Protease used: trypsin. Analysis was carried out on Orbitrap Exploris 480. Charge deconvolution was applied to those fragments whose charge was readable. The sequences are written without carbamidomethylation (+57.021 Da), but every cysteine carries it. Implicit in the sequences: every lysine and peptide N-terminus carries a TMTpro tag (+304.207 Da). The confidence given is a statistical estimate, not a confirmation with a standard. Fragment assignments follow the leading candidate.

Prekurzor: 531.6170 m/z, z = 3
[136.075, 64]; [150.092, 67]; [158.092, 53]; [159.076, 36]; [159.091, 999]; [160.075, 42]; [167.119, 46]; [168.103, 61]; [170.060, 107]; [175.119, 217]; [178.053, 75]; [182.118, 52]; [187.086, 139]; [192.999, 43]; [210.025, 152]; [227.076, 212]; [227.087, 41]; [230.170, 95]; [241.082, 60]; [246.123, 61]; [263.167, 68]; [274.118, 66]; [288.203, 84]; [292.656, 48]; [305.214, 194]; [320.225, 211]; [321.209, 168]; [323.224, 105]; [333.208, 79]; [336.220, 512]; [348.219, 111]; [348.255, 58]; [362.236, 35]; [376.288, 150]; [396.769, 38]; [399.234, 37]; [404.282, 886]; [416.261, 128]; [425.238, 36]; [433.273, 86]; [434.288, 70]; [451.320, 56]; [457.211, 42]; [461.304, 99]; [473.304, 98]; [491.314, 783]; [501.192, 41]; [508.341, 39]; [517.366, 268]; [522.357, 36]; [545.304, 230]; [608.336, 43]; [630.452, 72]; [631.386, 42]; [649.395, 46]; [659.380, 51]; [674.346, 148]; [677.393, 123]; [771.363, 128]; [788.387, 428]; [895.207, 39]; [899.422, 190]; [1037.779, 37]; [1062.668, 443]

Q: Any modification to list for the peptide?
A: Negative.

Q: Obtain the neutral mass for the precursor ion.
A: 1591.829 Da [(m/z − 1.00728) × 3].

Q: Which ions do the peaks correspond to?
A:
175.119: y1 +R
288.203: y2 +L
416.261: y3 +Q
545.304: y4 +E
674.346: y5 +E
788.387: y6 +N
404.282: b1 +V
491.314: b2 +S
677.393: b3 +W
158.092: y1-NH3
399.234: y3-NH3
771.363: y6-NH3
899.422: y7-NH3
473.304: b2-H2O
659.380: b3-H2O
376.288: a1
649.395: a3
246.123: internal SW-CO
274.118: internal SW
501.192: internal QNEE
159.091: imm(W)
305.214: cleaved tag

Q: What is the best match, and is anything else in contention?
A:
* VSWQNEEQLR (99%)

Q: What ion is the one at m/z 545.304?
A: For m/z 545.304, the assignment is y4: the last 4 residues (EQLR), charge 1+.